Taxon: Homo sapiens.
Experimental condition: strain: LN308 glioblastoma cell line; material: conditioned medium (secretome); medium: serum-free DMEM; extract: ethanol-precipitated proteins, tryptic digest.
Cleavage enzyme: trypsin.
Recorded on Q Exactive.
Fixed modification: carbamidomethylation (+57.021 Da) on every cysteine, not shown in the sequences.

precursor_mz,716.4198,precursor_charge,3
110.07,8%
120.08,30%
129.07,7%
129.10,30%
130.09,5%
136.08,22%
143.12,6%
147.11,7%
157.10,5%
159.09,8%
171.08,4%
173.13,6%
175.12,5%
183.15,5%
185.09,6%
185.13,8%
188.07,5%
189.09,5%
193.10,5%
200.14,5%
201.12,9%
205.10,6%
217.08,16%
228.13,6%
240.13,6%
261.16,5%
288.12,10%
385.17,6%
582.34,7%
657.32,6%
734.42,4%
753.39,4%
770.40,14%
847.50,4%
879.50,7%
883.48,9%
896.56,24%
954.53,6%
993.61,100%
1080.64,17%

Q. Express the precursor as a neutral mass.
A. (m/z − 1.00728) × 3 = 2146.238 Da.

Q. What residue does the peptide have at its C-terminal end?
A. The residue is lysine (K).

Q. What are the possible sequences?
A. TDAAALNILALSPPAQNLLLK, 0.99

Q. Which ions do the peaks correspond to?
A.
129.10: y1-H2O
130.09: y1-NH3
147.11: y1
157.10: int. SP-CO
173.13: int. LS-CO
185.09: int. SP
185.13: int. AL
189.09: a2
200.14: int. LN-CO
201.12: int. LS
217.08: b2
228.13: int. LN
288.12: b3
657.32: b7
753.39: b8-NH3
770.40: b8
883.48: b9
896.56: y8
954.53: b10
993.61: y9
1080.64: y10

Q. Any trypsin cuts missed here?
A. None were missed.